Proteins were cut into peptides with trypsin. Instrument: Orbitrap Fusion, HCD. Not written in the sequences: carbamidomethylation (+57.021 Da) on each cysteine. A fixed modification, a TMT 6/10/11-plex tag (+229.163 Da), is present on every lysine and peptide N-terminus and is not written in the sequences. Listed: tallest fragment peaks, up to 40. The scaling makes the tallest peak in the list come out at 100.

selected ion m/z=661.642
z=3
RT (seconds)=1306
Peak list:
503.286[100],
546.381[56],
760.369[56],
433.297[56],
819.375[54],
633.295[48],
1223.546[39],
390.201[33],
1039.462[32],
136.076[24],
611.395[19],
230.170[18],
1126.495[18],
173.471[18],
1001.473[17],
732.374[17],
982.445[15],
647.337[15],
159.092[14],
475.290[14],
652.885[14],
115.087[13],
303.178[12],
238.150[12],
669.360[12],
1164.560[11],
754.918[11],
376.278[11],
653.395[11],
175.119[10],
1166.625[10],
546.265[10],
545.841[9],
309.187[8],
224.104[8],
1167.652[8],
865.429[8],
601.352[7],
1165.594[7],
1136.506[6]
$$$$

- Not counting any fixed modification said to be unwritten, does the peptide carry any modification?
  No, there is none to report.

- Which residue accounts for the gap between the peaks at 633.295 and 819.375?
  The gap comes to 186.080. The residue that fits is tryptophan (W), residue mass 186.079.

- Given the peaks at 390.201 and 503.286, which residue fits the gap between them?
  That is a gap of 113.085, so it matches leucine or isoleucine (L/I) (residue mass 113.084).

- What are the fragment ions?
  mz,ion
175.119,y1 +R
303.178,y3 +GA
546.265,y5 +NE
633.295,y6 +S
819.375,y7 +W
982.445,y8 +Y
1039.462,y9 +G
1126.495,y10 +S
1223.546,y11 +P
390.201,b1 +C
503.286,b2 +I
760.369,b4 +PC
1001.473,b7 +PSG
475.290,a2
732.374,a4
136.076,imm(Y)
159.092,imm(W)
230.170,whole tag

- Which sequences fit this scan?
  CIPCPSGYWSNEGAR (0.99)

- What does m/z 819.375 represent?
  m/z 819.375 represents y7, namely the last 7 residues (WSNEGAR), charge 1+.

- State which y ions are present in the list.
  y1, y3, y5, y6, y7, y8, y9, y10 and y11.